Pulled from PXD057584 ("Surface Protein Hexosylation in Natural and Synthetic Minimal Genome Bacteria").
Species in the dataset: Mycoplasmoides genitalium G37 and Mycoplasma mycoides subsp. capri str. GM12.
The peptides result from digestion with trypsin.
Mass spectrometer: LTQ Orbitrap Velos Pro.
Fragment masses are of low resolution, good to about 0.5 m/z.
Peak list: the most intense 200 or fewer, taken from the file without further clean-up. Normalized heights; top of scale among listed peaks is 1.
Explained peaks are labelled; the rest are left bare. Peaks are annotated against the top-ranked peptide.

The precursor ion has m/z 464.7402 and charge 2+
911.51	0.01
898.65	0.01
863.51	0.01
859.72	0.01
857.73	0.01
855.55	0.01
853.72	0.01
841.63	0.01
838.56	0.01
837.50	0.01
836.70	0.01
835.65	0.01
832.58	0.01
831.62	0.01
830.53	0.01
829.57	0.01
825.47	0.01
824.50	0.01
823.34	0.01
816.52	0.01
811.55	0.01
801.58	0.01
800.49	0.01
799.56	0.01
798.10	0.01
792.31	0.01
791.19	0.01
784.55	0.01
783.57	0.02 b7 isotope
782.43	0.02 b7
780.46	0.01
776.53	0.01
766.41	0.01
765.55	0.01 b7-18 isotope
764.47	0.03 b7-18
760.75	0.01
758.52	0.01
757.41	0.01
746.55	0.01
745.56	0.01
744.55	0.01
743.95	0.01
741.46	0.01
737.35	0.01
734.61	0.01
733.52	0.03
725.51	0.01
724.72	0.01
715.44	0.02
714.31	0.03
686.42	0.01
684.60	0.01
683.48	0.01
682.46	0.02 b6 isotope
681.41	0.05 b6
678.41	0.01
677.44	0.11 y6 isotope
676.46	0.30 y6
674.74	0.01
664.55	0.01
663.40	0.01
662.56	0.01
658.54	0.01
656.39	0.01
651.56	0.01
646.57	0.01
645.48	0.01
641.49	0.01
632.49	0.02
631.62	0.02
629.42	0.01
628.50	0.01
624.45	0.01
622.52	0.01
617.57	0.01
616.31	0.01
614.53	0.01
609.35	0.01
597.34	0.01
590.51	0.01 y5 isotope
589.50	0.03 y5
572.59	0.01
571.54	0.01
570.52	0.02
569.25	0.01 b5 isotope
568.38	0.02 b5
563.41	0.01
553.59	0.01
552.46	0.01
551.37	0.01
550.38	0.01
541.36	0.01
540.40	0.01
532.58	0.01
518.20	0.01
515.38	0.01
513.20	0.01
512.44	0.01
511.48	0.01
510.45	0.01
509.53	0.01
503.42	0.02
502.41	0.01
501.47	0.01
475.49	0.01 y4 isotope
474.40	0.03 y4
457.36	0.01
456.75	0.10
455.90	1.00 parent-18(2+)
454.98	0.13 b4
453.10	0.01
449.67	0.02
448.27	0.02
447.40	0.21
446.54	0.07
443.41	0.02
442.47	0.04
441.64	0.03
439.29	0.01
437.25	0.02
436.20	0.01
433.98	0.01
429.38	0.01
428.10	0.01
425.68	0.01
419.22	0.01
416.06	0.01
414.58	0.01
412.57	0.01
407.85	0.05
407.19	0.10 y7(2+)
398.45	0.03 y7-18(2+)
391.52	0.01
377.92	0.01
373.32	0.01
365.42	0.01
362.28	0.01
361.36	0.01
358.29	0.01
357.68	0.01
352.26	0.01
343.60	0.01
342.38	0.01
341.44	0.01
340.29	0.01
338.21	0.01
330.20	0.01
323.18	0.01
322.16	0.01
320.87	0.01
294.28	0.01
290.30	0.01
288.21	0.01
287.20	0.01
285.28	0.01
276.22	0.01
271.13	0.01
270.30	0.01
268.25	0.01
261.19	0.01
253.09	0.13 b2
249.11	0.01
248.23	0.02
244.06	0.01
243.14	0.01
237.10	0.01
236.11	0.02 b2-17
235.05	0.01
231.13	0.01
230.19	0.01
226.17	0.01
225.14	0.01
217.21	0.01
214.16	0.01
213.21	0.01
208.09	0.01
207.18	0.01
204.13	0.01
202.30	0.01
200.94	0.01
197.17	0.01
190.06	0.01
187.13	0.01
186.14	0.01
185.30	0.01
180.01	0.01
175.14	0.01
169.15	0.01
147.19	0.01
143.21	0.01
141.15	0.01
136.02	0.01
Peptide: DHSDIITK (almost certain, 99%)
PTMs: none | Mass error: -0.3 ppm | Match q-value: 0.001 | From protein: Chromosomal replication initiator protein DnaA (dnaA, Q6MUM7) | Location: 97-104